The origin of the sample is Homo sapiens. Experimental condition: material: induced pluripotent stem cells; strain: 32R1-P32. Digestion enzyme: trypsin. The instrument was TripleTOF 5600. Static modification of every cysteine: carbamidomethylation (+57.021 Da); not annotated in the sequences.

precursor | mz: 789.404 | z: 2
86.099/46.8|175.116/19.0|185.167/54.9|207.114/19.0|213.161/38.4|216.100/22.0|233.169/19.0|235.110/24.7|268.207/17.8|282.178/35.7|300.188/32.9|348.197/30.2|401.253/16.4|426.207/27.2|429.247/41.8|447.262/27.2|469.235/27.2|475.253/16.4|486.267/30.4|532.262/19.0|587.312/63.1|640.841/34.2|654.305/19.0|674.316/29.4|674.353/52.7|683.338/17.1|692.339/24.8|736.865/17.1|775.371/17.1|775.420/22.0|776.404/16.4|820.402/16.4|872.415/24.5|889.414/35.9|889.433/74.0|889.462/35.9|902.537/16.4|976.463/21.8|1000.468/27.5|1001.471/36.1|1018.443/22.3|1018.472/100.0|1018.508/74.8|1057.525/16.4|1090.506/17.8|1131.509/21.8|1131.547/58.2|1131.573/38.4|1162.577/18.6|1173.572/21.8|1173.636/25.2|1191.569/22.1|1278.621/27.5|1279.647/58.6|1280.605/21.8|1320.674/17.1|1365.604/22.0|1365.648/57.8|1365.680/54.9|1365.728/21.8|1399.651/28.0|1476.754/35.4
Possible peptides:
1) VISFIENTSTPVDR - very high
Matched intensity: 46%
Bonds covered: 9 of 13
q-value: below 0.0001
Measured neutral mass: 1576.793 Da
Stretches of unproven order: V1-I2, N7-T8, P11-D13
Annotation: y1 = 175.116, y4 = 486.267, y5 = 587.312, y6 = 674.353, y8 = 889.433, y9 = 1018.472, y10 = 1131.573, y11 = 1278.621, y12 = 1365.680, y12(2+) = 683.338, b2 = 213.161, b3 = 300.188, b4 = 447.262, y4-17 = 469.235, y8-17 = 872.415, y9-18 = 1000.468, y9-17 = 1001.471, b3-18 = 282.178, b4-18 = 429.247, a2 = 185.167, int. NT = 216.100, imm(L/I) = 86.099